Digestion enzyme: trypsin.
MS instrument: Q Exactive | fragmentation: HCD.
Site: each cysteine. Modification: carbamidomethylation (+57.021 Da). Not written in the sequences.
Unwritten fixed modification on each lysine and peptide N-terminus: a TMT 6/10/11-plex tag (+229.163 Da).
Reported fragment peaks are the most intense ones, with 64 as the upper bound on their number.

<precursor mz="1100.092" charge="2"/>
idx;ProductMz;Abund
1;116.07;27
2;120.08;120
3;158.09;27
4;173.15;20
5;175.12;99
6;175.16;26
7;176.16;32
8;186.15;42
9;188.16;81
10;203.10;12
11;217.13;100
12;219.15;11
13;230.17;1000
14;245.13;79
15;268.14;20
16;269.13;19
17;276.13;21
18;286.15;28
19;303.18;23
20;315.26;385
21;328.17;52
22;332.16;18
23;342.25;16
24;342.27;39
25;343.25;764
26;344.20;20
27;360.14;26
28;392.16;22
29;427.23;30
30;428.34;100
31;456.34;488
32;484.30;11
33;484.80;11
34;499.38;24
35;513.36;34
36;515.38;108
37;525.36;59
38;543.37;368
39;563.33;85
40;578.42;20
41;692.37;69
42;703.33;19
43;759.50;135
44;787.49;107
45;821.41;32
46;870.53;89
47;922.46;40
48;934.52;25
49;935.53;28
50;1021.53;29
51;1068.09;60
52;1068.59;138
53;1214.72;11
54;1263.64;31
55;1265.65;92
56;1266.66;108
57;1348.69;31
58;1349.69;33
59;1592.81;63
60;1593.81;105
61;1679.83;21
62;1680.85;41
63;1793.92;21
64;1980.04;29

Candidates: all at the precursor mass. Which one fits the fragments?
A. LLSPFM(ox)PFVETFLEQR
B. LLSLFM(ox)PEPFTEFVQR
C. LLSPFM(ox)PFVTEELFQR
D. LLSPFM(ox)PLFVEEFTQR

Candidate C. Matches among the b and y ions: 11 for A, 5 for B, 13 for C and 8 for D.

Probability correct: 0.99
Fragment annotation:
y1 175.12
y2 303.18
y4 563.33
y5 692.37
y6 821.41
y7 922.46
y8 1021.53
y10 1265.65
b1 343.25
b2 456.34
b3 543.37
b5 787.49
b6 934.52
y1-NH3 158.09
y2-NH3 286.15
y11-CH4SO 1348.69
y13-CH4SO 1592.81
y14-CH4SO 1679.83
b3-H2O 525.36
b6-CH4SO 870.53
a1 315.26
a2 428.34
a3 515.38
a5 759.50
p-CH4SO++ 1068.09
int PF-CO 217.13
int PF 245.13
int FQ 276.13
int SPF 332.16
int PFV 344.20
int TEE 360.14
int PFM(ox) 392.16
int PFVTEE 703.33
imm. F 120.08
cleaved tag 230.17
b6 isotope 935.53
p-CH4SO++ isotope 1068.59
y10 isotope 1266.66
y11-CH4SO isotope 1349.69
y13-CH4SO isotope 1593.81